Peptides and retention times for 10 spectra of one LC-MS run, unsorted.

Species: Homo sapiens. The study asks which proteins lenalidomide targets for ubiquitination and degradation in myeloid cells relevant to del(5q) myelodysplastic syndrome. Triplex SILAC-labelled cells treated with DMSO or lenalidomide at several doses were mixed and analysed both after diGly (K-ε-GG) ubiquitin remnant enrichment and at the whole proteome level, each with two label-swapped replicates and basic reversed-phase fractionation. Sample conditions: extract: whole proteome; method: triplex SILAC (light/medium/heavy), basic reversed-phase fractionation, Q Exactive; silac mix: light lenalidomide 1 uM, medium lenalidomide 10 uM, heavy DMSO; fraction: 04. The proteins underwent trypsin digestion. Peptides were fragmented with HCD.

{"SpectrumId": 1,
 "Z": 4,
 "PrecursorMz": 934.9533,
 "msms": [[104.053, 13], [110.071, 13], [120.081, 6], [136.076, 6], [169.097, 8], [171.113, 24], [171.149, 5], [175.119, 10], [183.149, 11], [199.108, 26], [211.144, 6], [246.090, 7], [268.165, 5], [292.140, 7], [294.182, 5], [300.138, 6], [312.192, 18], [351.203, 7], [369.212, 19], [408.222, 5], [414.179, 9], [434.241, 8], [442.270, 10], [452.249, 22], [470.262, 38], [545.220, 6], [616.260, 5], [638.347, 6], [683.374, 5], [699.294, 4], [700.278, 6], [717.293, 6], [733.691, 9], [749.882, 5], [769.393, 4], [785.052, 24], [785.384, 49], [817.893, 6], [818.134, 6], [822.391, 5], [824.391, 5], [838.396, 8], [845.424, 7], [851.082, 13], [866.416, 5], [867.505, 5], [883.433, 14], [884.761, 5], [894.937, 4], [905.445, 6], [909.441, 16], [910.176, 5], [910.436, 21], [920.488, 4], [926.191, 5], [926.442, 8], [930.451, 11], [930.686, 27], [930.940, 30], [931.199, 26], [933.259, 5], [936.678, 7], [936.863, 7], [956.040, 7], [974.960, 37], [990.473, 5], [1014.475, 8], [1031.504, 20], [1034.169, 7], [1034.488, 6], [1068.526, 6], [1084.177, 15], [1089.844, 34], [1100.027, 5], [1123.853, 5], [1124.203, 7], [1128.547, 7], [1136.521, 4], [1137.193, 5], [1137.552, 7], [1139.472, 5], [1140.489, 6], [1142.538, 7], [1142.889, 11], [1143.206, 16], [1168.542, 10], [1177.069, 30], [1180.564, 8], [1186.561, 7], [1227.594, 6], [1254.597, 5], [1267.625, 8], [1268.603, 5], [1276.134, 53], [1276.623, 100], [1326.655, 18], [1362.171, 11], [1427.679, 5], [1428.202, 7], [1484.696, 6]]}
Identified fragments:
- 175.119: y1
- 1031.504: y7
- 749.882: y11++
- 909.441: y14++
- 974.960: y15++
- 1100.027: y17++
- 733.691: y17+++
- 1128.547: y18++
- 1177.069: y19++
- 785.052: y19+++
- 1227.594: y20++
- 1276.134: y21++
- 851.082: y21+++
- 1326.655: y22++
- 884.761: y22+++
- 1362.171: y23++
- 1427.679: y24++
- 1484.696: y25++
- 1089.844: y28+++
- 1142.538: y30+++
- 199.108: b2
- 312.192: b3
- 369.212: b4
- 470.262: b5
- 638.347: b7
- 769.393: b8
- 883.433: b9
- 1014.475: b10
- 1186.561: b12
- 838.396: b17++
- 894.937: b18++
- 1168.542: b23++
- 294.182: b3-H2O
- 351.203: b4-H2O
- 452.249: b5-H2O
- 866.416: b9-NH3
- 171.113: a2
- 930.451: precursor-H2O++++
- 930.686: precursor-NH3++++
- 169.097: int PA
- 183.149: int PI-CO
- 211.144: int PI
- 246.090: int MN
- 268.165: int PIG
- 292.140: int PGH
- 300.138: int PAM
- 414.179: int PAMN
- 545.220: int PAMNM
- 616.260: int PAMNMA
- 104.053: immonium M
- 110.071: immonium H
- 785.384: y19+++ isotope
- 930.940: precursor-NH3++++ isotope
- 931.199: precursor-NH3++++ 2nd isotope
Peptide matches:
1. TPIGTPAMNMATPTPGHIMSMTPEQLQAWRWER: fairly confident
Retention time: 83.6 min

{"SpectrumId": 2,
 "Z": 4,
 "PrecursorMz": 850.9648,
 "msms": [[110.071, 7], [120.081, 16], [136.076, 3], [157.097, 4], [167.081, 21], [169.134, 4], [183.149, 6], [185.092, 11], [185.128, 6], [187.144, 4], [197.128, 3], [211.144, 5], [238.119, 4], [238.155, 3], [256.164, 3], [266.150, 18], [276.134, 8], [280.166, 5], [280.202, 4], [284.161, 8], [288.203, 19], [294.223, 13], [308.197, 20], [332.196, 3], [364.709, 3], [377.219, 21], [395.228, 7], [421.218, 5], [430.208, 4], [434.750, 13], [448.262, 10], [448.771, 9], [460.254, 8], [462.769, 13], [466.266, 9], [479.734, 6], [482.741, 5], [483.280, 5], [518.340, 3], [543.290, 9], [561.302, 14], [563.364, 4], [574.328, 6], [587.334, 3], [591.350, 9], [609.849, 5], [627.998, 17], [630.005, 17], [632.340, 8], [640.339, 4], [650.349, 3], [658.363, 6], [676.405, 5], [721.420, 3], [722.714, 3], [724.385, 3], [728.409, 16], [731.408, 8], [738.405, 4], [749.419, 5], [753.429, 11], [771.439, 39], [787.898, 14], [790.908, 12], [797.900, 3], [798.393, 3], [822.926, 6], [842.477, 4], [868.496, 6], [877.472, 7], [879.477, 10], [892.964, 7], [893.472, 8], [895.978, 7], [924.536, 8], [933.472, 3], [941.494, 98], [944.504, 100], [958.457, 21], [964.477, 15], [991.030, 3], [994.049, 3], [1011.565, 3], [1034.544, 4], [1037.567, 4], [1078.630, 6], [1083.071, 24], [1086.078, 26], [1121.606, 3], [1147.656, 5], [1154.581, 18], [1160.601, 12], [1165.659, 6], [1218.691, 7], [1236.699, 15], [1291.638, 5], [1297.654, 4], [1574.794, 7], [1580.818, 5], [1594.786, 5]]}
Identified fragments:
- 288.203: y2
- 958.457: y8
- 479.734: y8++
- 1154.581: y10
- 1291.638: y11
- 1574.794: y14
- 787.898: y14++
- 892.964: y16++
- 941.494: y17++
- 627.998: y17+++
- 991.030: y18++
- 1034.544: y19++
- 1083.071: y20++
- 877.472: y25+++
- 185.128: b2
- 332.196: b3
- 460.254: b4
- 561.302: b5
- 658.363: b6
- 771.439: b7
- 868.496: b8
- 1078.630: b10
- 1165.659: b11
- 1236.699: b12
- 543.290: b5-H2O
- 640.339: b6-H2O
- 753.429: b7-H2O
- 1147.656: b11-H2O
- 1218.691: b12-H2O
- 157.097: int PS-CO
- 167.081: int PS-H2O
- 169.134: int VP-CO
- 183.149: int PL-CO
- 185.092: int PS
- 197.128: int VP
- 211.144: int PL
- 266.150: int PSV-H2O
- 276.134: int FQ
- 284.161: int PSV
- 308.197: int PLP
- 395.228: int PPLS
- 421.218: int PSVH
- 466.266: int PPLSA
- 591.350: int PSVPPI
- 110.071: immonium H
- 120.081: immonium F
- 893.472: y16++ isotope
Peptide matches:
1. IAFQTPLPPLSAPSVPPIPSVHPVPSQNEDLR: confident
Retention time: 89.9 min

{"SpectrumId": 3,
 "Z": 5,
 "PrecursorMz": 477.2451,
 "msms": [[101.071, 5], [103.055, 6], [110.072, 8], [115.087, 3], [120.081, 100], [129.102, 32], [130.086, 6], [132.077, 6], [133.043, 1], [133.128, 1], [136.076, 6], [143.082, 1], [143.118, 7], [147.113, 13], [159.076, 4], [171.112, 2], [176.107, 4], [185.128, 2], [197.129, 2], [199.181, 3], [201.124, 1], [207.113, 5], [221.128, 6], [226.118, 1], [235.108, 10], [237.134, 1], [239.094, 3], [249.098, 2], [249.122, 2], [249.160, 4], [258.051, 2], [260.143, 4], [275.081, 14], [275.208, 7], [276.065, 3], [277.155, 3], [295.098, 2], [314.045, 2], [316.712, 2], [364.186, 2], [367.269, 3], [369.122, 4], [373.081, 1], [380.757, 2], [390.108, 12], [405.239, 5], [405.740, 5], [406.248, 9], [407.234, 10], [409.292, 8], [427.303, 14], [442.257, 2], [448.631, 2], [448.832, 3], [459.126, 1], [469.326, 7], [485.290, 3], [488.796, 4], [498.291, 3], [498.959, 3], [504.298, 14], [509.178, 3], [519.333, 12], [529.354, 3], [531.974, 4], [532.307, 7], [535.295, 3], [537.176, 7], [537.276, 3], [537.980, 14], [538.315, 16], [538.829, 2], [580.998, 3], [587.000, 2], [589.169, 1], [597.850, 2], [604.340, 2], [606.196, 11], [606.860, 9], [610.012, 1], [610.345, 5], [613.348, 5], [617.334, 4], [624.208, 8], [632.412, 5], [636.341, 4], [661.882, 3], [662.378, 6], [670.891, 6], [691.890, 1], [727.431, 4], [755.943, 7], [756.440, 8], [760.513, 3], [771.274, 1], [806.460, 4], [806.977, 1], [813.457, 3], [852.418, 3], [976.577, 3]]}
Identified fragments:
- 147.113: y1
- 275.208: y2
- 406.248: y3
- 519.333: y4
- 632.412: y5
- 316.712: y5++
- 760.513: y6
- 380.757: y6++
- 976.577: y8
- 488.796: y8++
- 606.860: y10++
- 670.891: y11++
- 727.431: y12++
- 485.290: y12+++
- 755.943: y13++
- 504.298: y13+++
- 806.460: y14++
- 537.980: y14+++
- 587.000: y15+++
- 275.081: b2
- 390.108: b3
- 537.176: b4
- 624.208: b5
- 771.274: b6
- 129.102: y1-H2O
- 130.086: y1-NH3
- 597.850: y10-H2O++
- 661.882: y11-H2O++
- 662.378: y11-NH3++
- 258.051: b2-NH3
- 373.081: b3-NH3
- 606.196: b5-H2O
- 509.178: a4
- 143.118: int GL-CO
- 159.076: int TG
- 171.112: int GL
- 201.124: int VT
- 207.113: int FS-CO
- 221.128: int FT-CO
- 235.108: int FS
- 237.134: int HV
- 249.122: int FT
- 260.143: int MK
- 276.065: int C[Carbamidomethyl]D
- 101.071: immonium Q
- 110.072: immonium H
- 120.081: immonium F
- 133.043: immonium C(cam)
- 538.315: y14+++ isotope
- 756.440: y13++ isotope
Peptide matches:
1. NC[Carbamidomethyl]DFSFTGLQHVTDKIIMKK: confident
Retention time: 70.1 min

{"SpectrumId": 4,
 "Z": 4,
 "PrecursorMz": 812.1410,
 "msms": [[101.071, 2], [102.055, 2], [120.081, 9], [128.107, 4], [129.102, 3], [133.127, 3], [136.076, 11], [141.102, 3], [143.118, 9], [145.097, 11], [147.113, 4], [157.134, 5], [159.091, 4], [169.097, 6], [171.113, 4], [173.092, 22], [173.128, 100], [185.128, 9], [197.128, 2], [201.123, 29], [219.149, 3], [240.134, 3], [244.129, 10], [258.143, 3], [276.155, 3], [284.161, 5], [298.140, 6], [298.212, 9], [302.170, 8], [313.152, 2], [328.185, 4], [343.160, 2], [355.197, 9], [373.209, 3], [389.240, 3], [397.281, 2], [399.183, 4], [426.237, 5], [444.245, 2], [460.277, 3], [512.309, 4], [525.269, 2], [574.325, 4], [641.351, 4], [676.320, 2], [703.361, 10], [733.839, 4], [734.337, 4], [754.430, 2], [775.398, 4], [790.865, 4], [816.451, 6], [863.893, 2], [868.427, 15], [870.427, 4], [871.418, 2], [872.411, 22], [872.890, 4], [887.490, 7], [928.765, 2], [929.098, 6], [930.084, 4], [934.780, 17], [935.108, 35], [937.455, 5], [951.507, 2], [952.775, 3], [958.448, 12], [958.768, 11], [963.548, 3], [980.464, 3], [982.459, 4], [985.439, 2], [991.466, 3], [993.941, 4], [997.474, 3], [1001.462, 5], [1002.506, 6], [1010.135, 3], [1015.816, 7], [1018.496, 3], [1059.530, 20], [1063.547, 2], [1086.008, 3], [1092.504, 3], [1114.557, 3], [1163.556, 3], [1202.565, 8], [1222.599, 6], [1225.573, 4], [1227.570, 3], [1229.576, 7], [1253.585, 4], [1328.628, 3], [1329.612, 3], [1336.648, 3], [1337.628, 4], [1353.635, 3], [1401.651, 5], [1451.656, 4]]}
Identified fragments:
- 147.113: y1
- 276.155: y2
- 389.240: y3
- 460.277: y4
- 574.325: y5
- 703.361: y6
- 816.451: y7
- 887.490: y8
- 1002.506: y9
- 1059.530: y10
- 1222.599: y11
- 1336.648: y12
- 1451.656: y13
- 863.893: y15++
- 1202.565: y20++
- 1401.651: y24++
- 934.780: y24+++
- 958.448: y25+++
- 1015.816: y27+++
- 201.123: b2
- 302.170: b3
- 373.209: b4
- 444.245: b5
- 129.102: y1-H2O
- 258.143: y2-H2O
- 284.161: b3-H2O
- 355.197: b4-H2O
- 426.237: b5-H2O
- 173.128: a2
- 141.102: int AP-CO
- 145.097: int TA-CO
- 157.134: int AI-CO
- 169.097: int AP
- 173.092: int TA
- 185.128: int AI
- 240.134: int AAP
- 244.129: int TAA
- 298.140: int PAE
- 101.071: immonium Q
- 102.055: immonium E
- 120.081: immonium F
- 136.076: immonium Y
- 159.091: immonium W
- 935.108: y24+++ isotope
Peptide matches:
1. SITAAPAETPHEKWFQDNYGDAIENALEK: confident
Retention time: 72.7 min

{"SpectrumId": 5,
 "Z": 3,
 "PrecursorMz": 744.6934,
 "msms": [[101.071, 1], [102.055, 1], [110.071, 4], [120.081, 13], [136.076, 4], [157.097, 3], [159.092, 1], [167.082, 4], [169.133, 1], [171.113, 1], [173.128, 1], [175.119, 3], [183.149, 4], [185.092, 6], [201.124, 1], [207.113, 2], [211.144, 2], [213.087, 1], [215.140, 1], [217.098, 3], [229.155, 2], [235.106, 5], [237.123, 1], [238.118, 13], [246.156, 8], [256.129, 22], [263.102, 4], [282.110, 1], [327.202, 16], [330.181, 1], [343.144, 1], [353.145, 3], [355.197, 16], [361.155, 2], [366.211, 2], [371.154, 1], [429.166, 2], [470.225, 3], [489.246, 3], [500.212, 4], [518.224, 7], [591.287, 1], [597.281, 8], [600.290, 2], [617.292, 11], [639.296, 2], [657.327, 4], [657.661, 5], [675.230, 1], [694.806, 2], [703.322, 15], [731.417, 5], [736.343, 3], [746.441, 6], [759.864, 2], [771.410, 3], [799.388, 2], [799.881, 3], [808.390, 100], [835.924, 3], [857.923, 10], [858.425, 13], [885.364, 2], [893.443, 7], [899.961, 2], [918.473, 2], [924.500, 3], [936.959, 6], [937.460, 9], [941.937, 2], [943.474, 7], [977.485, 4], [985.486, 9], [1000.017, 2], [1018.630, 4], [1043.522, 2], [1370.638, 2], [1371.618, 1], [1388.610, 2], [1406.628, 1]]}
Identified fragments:
- 175.119: y1
- 246.156: y2
- 731.417: y6
- 366.211: y6++
- 977.485: y8
- 489.246: y8++
- 597.281: y10++
- 703.322: y12++
- 759.864: y13++
- 808.390: y14++
- 857.923: y15++
- 893.443: y16++
- 936.959: y17++
- 985.486: y18++
- 657.327: y18+++
- 263.102: b2
- 518.224: b5
- 617.292: b6
- 1388.610: y12-NH3
- 694.806: y12-NH3++
- 799.388: y14-H2O++
- 799.881: y14-NH3++
- 500.212: b5-H2O
- 235.106: a2
- 157.097: int PS-CO
- 167.082: int PS-H2O
- 171.113: int AV
- 173.128: int SL-CO
- 183.149: int PL-CO
- 185.092: int PS
- 201.124: int SL
- 211.144: int PL
- 213.087: int DP
- 238.118: int PSA-H2O
- 256.129: int PSA
- 355.197: int PSAV
- 371.154: int DPSA
- 639.296: int PLPDTD
- 675.230: int PDTDMD
- 102.055: immonium E
- 120.081: immonium F
- 657.661: y18+++ isotope
- 858.425: y15++ isotope
- 937.460: y17++ isotope
Peptide matches:
1. FDPSAVPLPDTDMDSLREAR: confident
Retention time: 69.8 min

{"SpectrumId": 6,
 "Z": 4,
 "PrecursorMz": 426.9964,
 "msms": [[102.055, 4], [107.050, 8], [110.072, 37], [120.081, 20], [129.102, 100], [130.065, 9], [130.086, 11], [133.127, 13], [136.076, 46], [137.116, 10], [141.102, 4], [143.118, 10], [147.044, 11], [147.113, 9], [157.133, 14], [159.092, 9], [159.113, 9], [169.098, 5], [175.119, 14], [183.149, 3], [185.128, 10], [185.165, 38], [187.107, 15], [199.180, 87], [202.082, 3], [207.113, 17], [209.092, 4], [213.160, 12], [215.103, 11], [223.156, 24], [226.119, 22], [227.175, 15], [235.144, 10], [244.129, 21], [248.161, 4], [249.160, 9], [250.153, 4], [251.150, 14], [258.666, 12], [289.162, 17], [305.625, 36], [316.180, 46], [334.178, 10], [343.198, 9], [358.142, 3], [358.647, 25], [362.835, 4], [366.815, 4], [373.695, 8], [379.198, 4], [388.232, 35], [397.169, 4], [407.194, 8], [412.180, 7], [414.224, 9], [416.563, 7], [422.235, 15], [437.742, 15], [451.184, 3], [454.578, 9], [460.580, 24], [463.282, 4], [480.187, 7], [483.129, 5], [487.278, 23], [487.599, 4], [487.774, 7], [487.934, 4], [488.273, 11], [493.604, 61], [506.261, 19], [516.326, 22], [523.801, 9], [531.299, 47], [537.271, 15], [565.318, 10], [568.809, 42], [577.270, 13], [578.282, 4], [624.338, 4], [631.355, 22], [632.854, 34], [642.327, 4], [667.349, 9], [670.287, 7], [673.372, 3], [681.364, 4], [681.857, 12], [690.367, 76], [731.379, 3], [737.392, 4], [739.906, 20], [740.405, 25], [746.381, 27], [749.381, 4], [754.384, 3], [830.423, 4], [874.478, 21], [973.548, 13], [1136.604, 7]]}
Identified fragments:
- 175.119: y1
- 289.162: y2
- 388.232: y3
- 516.326: y4
- 258.666: y4++
- 631.355: y5
- 316.180: y5++
- 746.381: y6
- 373.695: y6++
- 874.478: y7
- 437.742: y7++
- 973.548: y8
- 487.278: y8++
- 1136.604: y9
- 568.809: y9++
- 632.854: y10++
- 422.235: y10+++
- 690.367: y11++
- 460.580: y11+++
- 739.906: y12++
- 493.604: y12+++
- 531.299: y13+++
- 227.175: b2
- 250.153: y4-NH3++
- 624.338: y10-NH3++
- 681.364: y11-H2O++
- 681.857: y11-NH3++
- 731.379: y12-NH3++
- 199.180: a2
- 185.165: int IV-CO
- 187.107: int VD-CO
- 213.160: int IV
- 215.103: int VD
- 244.129: int DK
- 343.198: int VDK
- 407.194: int DKY
- 506.261: int VDKY
- 136.076: immonium Y
- 740.405: y12++ isotope
Peptide matches:
1. IIVDKYVKDDKVNR: confident
Retention time: 31.5 min

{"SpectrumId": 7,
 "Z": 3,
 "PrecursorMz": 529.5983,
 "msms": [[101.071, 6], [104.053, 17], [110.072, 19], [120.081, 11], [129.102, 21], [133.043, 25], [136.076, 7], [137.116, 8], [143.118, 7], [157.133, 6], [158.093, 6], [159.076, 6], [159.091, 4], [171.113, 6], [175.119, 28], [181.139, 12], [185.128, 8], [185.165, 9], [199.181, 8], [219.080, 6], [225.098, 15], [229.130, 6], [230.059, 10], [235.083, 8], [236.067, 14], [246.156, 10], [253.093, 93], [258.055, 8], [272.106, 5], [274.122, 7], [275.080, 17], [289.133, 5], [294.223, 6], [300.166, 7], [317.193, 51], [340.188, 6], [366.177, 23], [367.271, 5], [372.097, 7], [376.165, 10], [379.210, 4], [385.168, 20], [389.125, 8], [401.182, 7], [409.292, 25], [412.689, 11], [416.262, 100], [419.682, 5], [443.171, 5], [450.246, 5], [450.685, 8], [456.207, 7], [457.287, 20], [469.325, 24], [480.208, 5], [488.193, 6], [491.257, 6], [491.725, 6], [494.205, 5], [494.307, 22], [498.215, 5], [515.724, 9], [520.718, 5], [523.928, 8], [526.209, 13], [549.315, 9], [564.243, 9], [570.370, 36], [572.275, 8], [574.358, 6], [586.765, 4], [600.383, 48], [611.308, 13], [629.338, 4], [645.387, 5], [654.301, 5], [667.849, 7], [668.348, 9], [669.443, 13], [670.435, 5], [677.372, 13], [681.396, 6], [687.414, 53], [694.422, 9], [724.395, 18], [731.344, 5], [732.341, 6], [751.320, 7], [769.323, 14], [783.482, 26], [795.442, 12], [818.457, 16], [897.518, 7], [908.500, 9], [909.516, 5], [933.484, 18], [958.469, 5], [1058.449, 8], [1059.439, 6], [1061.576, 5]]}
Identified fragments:
- 175.119: y1
- 246.156: y2
- 317.193: y3
- 416.262: y4
- 600.383: y6
- 687.414: y7
- 818.457: y8
- 933.484: y9
- 1061.576: y10
- 611.308: y11++
- 667.849: y12++
- 491.257: y13+++
- 253.093: b2
- 366.177: b3
- 526.209: b4
- 654.301: b5
- 769.323: b6
- 385.168: b6++
- 450.685: b7++
- 494.205: b8++
- 1058.449: b9
- 158.093: y1-NH3
- 229.130: y2-NH3
- 300.166: y3-NH3
- 235.083: b2-H2O
- 751.320: b6-H2O
- 376.165: b6-H2O++
- 520.718: b9-H2O++
- 225.098: a2
- 498.215: a4
- 143.118: int VA-CO
- 157.133: int AL-CO
- 159.076: int SA
- 171.113: int VA
- 185.128: int AL
- 219.080: int MS
- 274.122: int IC[Carbamidomethyl]
- 289.133: int C[Carbamidomethyl]K
- 104.053: immonium M
- 110.072: immonium H
- 133.043: immonium C(cam)
- 668.348: y12++ isotope
Peptide matches:
1. DHIC[Carbamidomethyl]KDMSALVAAR: confident
Retention time: 42.1 min

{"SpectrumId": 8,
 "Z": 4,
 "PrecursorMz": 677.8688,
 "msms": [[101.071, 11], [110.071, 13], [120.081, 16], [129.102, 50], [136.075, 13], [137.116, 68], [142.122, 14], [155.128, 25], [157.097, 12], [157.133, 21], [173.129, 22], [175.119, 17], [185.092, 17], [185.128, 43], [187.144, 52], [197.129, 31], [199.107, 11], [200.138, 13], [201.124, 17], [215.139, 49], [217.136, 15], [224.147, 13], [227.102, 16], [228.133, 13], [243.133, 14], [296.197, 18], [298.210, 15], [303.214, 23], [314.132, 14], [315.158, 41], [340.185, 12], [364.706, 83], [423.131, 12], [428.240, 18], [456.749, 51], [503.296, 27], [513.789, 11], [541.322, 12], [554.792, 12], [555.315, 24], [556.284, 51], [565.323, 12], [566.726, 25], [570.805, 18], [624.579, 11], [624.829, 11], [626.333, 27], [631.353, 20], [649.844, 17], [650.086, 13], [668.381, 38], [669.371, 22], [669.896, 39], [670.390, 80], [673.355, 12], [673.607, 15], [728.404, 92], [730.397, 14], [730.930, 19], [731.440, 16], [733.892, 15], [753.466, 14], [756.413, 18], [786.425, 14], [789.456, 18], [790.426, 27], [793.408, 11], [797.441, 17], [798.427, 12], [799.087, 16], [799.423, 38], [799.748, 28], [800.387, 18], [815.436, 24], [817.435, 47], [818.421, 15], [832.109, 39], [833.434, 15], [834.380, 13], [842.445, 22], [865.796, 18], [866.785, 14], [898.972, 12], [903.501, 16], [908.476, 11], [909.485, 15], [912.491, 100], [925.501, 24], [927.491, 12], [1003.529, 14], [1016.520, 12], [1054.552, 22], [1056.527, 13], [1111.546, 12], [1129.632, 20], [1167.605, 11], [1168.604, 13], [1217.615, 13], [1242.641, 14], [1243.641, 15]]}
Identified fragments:
- 175.119: y1
- 303.214: y2
- 503.296: y4
- 631.353: y5
- 728.404: y6
- 364.706: y6++
- 815.436: y7
- 912.491: y8
- 456.749: y8++
- 626.333: y11++
- 799.087: y21+++
- 832.109: y22+++
- 865.796: y23+++
- 215.139: b2
- 842.445: b15++
- 197.129: b2-H2O
- 296.197: b3-H2O
- 556.284: b10-H2O++
- 833.434: b15-H2O++
- 187.144: a2
- 673.607: precursor-NH3++++
- 314.132: int SPE
- 340.185: int PEL
- 101.071: immonium Q
- 799.423: y21+++ isotope
Peptide matches:
1. ITVEDSDKQLLKSPELPSPQAEKR: confident
Retention time: 49.7 min

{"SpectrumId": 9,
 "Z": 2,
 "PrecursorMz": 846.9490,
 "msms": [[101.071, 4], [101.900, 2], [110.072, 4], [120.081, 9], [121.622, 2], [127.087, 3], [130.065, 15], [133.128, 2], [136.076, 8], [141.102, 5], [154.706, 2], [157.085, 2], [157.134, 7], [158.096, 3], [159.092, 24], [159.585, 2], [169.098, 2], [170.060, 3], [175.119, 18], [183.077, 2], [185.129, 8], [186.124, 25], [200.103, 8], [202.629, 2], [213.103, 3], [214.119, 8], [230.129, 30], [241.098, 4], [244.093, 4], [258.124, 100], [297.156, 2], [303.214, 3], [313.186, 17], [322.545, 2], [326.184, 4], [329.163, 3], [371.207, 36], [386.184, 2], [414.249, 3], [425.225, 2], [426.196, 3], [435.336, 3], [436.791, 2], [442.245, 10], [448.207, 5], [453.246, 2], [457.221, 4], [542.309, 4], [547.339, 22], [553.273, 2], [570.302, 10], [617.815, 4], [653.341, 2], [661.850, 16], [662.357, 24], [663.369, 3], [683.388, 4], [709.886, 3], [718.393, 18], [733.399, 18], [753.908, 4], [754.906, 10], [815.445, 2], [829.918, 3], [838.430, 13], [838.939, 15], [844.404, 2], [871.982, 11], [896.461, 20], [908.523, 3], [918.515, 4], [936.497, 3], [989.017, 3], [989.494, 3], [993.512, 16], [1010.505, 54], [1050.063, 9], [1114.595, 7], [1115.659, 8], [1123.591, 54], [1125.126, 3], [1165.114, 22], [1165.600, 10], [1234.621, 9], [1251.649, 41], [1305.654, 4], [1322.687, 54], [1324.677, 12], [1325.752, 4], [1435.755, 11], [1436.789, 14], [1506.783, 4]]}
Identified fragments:
- 175.119: y1
- 303.214: y2
- 547.339: y4
- 662.357: y5
- 733.399: y6
- 896.461: y7
- 1010.505: y8
- 1123.591: y9
- 1251.649: y10
- 1322.687: y11
- 661.850: y11++
- 1435.755: y12
- 718.393: y12++
- 753.908: y13++
- 258.124: b2
- 371.207: b3
- 442.245: b4
- 570.302: b5
- 683.388: b6
- 1234.621: y10-NH3
- 617.815: y10-NH3++
- 1305.654: y11-NH3
- 653.341: y11-NH3++
- 709.886: y12-NH3++
- 553.273: b5-NH3
- 230.129: a2
- 414.249: a4
- 542.309: a5
- 838.430: precursor-NH3++
- 157.134: int AI-CO
- 185.129: int AI
- 200.103: int AQ
- 313.186: int IAQ
- 101.071: immonium Q
- 136.076: immonium Y
- 159.092: immonium W
- 838.939: precursor-NH3++ isotope
Peptide matches:
1. WAIAQLNYADMLKR: confident
Retention time: 75.8 min

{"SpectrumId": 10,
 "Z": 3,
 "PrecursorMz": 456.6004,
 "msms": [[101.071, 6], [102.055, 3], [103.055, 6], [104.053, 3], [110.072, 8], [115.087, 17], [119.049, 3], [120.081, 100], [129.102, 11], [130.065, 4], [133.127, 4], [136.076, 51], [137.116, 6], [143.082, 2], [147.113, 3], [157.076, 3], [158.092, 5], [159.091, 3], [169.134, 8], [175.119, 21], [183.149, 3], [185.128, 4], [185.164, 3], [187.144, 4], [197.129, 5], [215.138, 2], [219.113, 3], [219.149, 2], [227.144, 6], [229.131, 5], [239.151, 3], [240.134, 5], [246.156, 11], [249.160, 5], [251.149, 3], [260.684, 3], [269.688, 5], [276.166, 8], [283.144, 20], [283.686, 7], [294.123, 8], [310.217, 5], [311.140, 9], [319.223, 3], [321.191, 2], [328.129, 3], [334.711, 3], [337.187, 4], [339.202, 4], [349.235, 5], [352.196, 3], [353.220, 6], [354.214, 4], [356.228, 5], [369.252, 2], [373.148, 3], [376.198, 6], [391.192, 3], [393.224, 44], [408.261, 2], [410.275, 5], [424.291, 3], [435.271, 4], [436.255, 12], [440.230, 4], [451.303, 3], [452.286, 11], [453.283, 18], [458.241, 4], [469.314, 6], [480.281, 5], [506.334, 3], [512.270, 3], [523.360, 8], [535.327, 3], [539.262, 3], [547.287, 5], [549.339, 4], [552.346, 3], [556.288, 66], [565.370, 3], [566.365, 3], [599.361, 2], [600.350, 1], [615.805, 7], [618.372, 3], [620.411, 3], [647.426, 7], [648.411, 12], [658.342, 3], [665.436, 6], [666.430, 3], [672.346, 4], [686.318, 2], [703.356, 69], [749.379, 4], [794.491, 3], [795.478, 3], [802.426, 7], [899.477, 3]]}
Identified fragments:
- 175.119: y1
- 246.156: y2
- 393.224: y3
- 556.288: y4
- 703.356: y5
- 802.426: y6
- 899.477: y7
- 356.228: b3
- 469.314: b4
- 566.365: b5
- 283.686: b5++
- 665.436: b6
- 158.092: y1-NH3
- 229.131: y2-NH3
- 376.198: y3-NH3
- 539.262: y4-NH3
- 239.151: b2-H2O
- 240.134: b2-NH3
- 120.081: b2-H2O++
- 339.202: b3-NH3
- 451.303: b4-H2O
- 452.286: b4-NH3
- 549.339: b5-NH3
- 647.426: b6-H2O
- 648.411: b6-NH3
- 794.491: b7-H2O
- 795.478: b7-NH3
- 101.071: a1
- 169.134: int PV-CO
- 197.129: int PV
- 219.113: int FA
- 283.144: int FY-CO
- 311.140: int FY
- 136.076: immonium Y
Peptide matches:
1. QKVLPVFYFAR: confident
Retention time: 68.2 min